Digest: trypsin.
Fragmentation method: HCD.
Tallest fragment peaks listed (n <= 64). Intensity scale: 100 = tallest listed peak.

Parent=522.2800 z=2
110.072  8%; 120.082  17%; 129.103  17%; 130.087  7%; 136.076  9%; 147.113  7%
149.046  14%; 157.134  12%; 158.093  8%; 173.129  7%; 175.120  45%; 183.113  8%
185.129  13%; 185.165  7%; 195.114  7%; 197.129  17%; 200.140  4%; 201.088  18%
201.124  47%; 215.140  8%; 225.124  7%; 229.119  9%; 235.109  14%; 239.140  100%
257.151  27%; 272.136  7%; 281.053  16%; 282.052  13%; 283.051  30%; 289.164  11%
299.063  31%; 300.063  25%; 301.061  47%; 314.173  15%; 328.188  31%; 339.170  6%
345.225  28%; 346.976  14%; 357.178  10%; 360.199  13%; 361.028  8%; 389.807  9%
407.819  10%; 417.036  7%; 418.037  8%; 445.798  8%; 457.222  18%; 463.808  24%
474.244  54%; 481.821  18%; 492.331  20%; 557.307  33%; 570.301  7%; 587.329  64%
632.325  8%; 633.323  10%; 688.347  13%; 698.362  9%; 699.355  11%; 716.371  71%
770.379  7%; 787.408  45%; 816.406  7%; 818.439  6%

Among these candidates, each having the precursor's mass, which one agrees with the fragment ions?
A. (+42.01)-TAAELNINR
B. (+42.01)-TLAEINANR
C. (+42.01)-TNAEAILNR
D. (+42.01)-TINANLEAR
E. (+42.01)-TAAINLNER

It's B: (+42.01)-TLAEINANR. Looking at matched b and y ions, we get 2 for A, 9 for B, 2 for C, 3 for D and 1 for E.

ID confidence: firm
Ion assignments: 157.134: int(LA-CO), 158.093: y1-NH3, 175.120: y1, 185.129: int(LA), 201.088: int(AE), 239.140: b2-H2O, 257.151: b2, 272.136: y2-NH3, 289.164: y2, 314.173: int(LAE), 328.188: b3, 339.170: int(EIN-H2O), 357.178: int(EIN), 360.199: y3, 474.244: y4, 570.301: y5-NH3, 587.329: y5, 698.362: y6-H2O, 716.371: y6, 770.379: y7-NH3, 787.408: y7